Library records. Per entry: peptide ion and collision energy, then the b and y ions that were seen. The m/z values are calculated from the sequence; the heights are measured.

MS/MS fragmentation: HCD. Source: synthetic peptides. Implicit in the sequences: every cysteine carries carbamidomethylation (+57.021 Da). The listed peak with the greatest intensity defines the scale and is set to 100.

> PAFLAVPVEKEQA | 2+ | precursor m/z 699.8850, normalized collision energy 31
169.097 51 b2
218.114 3 y2
316.166 72 b3
429.250 34 b4
475.251 17 y4
500.287 82 b5
591.332 2 b11^2
599.355 26 b6
604.294 13 y5
696.408 2 b7
703.362 4 y6
800.415 100 y7
899.483 24 y8
970.520 11 y9
1083.604 4 y10
1181.656 2 b11
1230.673 4 y11
1301.710 2 y12

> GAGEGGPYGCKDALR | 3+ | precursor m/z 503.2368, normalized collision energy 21
129.066 13 b2
186.087 5 b3
315.130 9 b4
359.240 1 y3
410.211 2 y7^2
540.269 6 y9^2
568.779 12 y10^2
597.290 99 y11^2
661.812 14 y12^2
690.322 100 y13^2

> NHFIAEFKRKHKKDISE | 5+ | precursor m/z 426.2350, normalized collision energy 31
148.060 59 y1
252.109 75 b2
399.178 100 b3
423.586 17 y10^3
428.730 4 y7^2
472.609 12 y11^3
512.262 24 b4
512.956 2 b12^3
515.623 13 y12^3
539.302 61 y13^3
570.828 2 y9^2
576.997 5 y14^3
583.299 6 b5
593.997 4 b14^3
626.019 3 y15^3
634.875 29 y10^2
708.410 14 y11^2
719.393 3 y6
772.931 2 y12^2
808.449 3 y13^2

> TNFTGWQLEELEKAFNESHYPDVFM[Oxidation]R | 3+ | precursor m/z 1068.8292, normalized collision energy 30
175.119 11 y1
216.098 100 b2
322.154 2 y2
363.166 36 b3
464.214 15 b4
469.223 7 y3
521.235 11 b5
540.750 6 y8^2
568.291 34 y4
584.266 3 y9^2
705.809 5 y11^2
707.315 15 b6
779.343 3 y12^2
780.371 78 y6
814.862 8 y13^2
835.373 9 b7
878.909 14 y14^2
943.434 39 y7
948.457 13 b8
999.973 7 y16^2
1064.494 15 y17^2
1080.493 10 y8
1129.015 19 y18^2
1131.527 2 b19^2
1167.525 11 y9
1185.557 31 y19^2
1213.058 3 b20^2
1249.586 18 y20^2
1319.627 2 b11
1342.626 9 y21^2
1371.137 16 y22^2
1410.611 7 y11
1495.195 5 y24^2
1557.679 6 y12

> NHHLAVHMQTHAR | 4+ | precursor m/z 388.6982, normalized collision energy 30
175.119 73 y1
192.111 10 y3^2
242.635 5 y4^2
246.156 86 y2
251.630 10 b4^2
252.109 49 b2
287.148 8 b5^2
294.145 46 y7^3
327.168 5 y8^3
350.847 6 y9^3
372.185 21 y6^2
383.215 75 y3
389.168 31 b3
405.212 18 b7^2
434.228 38 y11^3
440.714 99 y7^2
484.263 59 y4
490.248 19 y8^2
502.252 9 b4
525.767 100 y9^2
573.289 28 b5
582.309 7 y10^2
612.321 76 y5
672.358 17 b6
743.362 73 y6
880.421 7 y7

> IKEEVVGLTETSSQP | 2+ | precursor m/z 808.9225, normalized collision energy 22
116.071 31 y1
242.186 4 b2
244.129 8 y2
331.161 5 y3
371.229 2 b3
418.193 4 y4
500.271 5 b4
519.241 4 y5
599.340 18 b5
600.330 6 b11^2
643.846 4 b12^2
648.284 4 y6
687.362 7 b13^2
698.408 33 b6
749.331 14 y7
751.391 100 b14^2
755.430 6 b7
862.415 1 y8
868.514 31 b8
919.437 8 y9
969.562 7 b9
1018.505 6 y10
1098.604 6 b10
1199.652 4 b11
1286.684 4 b12
1373.716 7 b13
1501.774 12 b14

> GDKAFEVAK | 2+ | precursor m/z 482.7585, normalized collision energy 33
147.113 73 y1
173.056 6 b2
218.150 58 y2
301.151 8 b3
317.218 27 y3
372.188 31 b4
396.734 35 y7^2
446.261 18 y4
454.248 11 y8^2
519.256 10 b5
593.329 59 y5
648.299 20 b6
664.366 100 y6
747.367 13 b7
792.461 14 y7
818.404 3 b8

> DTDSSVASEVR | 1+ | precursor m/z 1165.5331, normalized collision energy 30
175.119 26 y1
217.082 3 b2
274.187 37 y2
403.230 4 y3
419.141 3 b4
506.173 5 b5
561.299 3 y5
605.241 4 b6
676.278 6 b7
747.400 3 y7
763.310 2 b8
834.432 100 y8
949.458 4 y9
1050.506 63 y10

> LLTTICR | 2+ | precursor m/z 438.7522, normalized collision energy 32
175.119 25 y1
227.175 17 b2
328.223 2 b3
335.150 8 y2
448.234 15 y3
549.281 23 y4
650.329 100 y5
763.413 12 y6

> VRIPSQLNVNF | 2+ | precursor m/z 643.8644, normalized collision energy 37
166.086 20 y1
256.177 28 b2
277.176 2 b5^2
280.129 22 y2
341.206 10 b6^2
369.261 25 b3
379.198 2 y3
397.748 8 b7^2
454.769 4 b8^2
466.314 2 b4
504.303 13 b9^2
553.346 19 b5
594.330 2 y10^2
681.404 93 b6
794.488 39 b7
908.531 100 b8
1007.600 13 b9
1121.643 8 b10